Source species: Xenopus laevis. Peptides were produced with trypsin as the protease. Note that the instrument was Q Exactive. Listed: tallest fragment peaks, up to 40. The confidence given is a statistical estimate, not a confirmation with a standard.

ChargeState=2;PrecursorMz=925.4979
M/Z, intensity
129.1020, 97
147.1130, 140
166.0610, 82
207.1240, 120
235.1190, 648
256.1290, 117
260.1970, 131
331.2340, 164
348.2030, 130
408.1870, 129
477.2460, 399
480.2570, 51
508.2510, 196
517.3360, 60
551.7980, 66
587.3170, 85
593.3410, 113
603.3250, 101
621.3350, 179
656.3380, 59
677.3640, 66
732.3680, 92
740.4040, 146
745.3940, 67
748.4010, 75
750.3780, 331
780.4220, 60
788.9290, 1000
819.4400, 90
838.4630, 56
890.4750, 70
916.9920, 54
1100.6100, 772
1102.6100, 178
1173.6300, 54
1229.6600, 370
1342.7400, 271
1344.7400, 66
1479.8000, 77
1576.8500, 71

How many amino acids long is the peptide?
The peptide is 18 residues long.

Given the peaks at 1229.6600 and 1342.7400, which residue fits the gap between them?
A difference of 113.0800 is observed; it matches leucine or isoleucine (L/I), residue mass 113.0841.

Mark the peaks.
147.1130 [y1], 260.1970 [y2], 331.2340 [y3], 517.3360 [y5], 677.3640 [y6], 748.4010 [y7], 819.4400 [y8], 890.4750 [y9], 1100.6100 [y11], 1229.6600 [y12], 1342.7400 [y13], 1479.8000 [y14], 740.4040 [y14^2], 1576.8500 [y15], 788.9290 [y15^2], 838.4630 [y16^2], 508.2510 [b5], 621.3350 [b6], 750.3780 [b7], 551.7980 [b11^2], 1173.6300 [b12], 587.3170 [b12^2], 129.1020 [y1-H2O], 780.4220 [y15-NH3^2], 256.1290 [b3-H2O], 603.3250 [b6-H2O], 732.3680 [b7-H2O], 480.2570 [a5], 593.3410 [a6], 207.1240 [internal PH-CO], 235.1190 [internal PH], 348.2030 [internal PHL], 477.2460 [internal PHLE]

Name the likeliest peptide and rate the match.
#1 SSVPHLEPLAAAC[Carbamidomethyl]SVALK [very high, 99%]

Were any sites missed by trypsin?
No missed cleavages.

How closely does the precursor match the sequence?
The m/z calculates to 925.4957, so the error is +2.4 ppm.

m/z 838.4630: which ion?
What appears at m/z 838.4630 is y16^2, namely the last 16 residues (VPHLEPLAAACSVALK), charge 2+.

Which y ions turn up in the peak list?
y1, y2, y3, y5, y6, y7, y8, y9, y11, y12, y13, y14, y15 and y16.